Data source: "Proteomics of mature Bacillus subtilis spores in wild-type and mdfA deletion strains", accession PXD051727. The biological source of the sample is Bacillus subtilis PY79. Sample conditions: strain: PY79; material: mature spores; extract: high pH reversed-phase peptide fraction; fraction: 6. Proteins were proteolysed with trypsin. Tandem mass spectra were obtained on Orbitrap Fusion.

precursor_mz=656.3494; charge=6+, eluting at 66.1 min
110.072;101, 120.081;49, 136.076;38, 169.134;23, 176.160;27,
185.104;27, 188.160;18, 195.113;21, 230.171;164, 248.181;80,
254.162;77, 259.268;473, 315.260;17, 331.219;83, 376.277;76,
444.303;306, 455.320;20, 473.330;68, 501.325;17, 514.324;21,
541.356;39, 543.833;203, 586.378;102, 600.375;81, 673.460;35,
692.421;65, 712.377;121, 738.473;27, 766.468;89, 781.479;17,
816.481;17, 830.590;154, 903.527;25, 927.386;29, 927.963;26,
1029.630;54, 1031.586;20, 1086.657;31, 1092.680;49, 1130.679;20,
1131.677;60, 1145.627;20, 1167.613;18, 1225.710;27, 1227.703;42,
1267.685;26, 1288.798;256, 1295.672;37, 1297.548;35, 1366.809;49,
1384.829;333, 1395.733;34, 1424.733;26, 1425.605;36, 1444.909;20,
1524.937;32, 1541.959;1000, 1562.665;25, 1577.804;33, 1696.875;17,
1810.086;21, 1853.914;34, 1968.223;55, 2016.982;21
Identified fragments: -
Peptide call: not identified
Measured neutral mass: 3932.053 Da